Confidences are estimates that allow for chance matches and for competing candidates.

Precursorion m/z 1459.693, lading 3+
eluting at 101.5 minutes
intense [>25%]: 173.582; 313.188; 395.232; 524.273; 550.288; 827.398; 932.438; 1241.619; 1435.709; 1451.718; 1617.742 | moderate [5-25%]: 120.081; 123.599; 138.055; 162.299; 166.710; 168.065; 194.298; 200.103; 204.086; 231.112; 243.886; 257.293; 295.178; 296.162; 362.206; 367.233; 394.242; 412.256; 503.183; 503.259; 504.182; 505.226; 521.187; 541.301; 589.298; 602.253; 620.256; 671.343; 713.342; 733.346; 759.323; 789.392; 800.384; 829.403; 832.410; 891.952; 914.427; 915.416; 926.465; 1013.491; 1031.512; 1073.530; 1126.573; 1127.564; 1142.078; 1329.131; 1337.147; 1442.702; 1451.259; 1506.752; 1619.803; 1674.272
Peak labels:
- 362.206: y3 +SQK
- 550.288: y5 +ST
- 713.342: y6 +Y
- 827.398: y7 +N
- 926.465: y8 +V
- 1073.530: y9 +F
- 1241.619: y11 +PA
- 1435.709: y13 +GH
- 1506.752: y14 +A
- 1619.803: y15 +I
- 891.952: y16²⁺ +Y
- 200.103: b2 +QA
- 313.188: b3 +L
- 412.256: b4 +V
- 541.301: b5 +E
- 932.438: b8 +FED
- 1031.512: b9 +V
- 295.178: b3-H2O
- 296.162: b3-NH3
- 394.242: b4-H2O
- 395.232: b4-NH3
- 524.273: b5-NH3
- 671.343: b6-NH3
- 800.384: b7-NH3
- 914.427: b8-H2O
- 915.416: b8-NH3
- 1013.491: b9-H2O
- 1126.573: b10-H2O
- 1127.564: b10-NH3
- 521.187: int. EFED
- 120.081: F immonium
Match: QALVEFEDVLGAC(mmts)NAVNYAADNQIYIAGHPAFVNYSTSQK
Probability correct: 0.90
Monoisotopic mass: 4376.0518 Da
Cleavages seen: 17 of 39
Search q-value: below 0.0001
Protein match: Heterogeneous nuclear ribonucleoprotein L (Hnrnpl, Q8R081)
Residues: 136-175
Species: Mus musculus
Stretches of unproven order: Q1-A2, F6-D8, L10-I24, G28-H29, P30-A31, S36-T37, S38-K40

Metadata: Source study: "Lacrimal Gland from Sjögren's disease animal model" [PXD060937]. Species of origin: Mus musculus. Conditions of this sample: material: lacrimal gland; strain: NOR/LtJ (NOD-derived); health: Sjögren's disease model (dry eye); time: 38 weeks of age; extract: urea lysate, S-Trap tryptic digest. Protein cleavage by trypsin. Fragment spectra were generated by HCD and measured on Orbitrap Fusion ETD.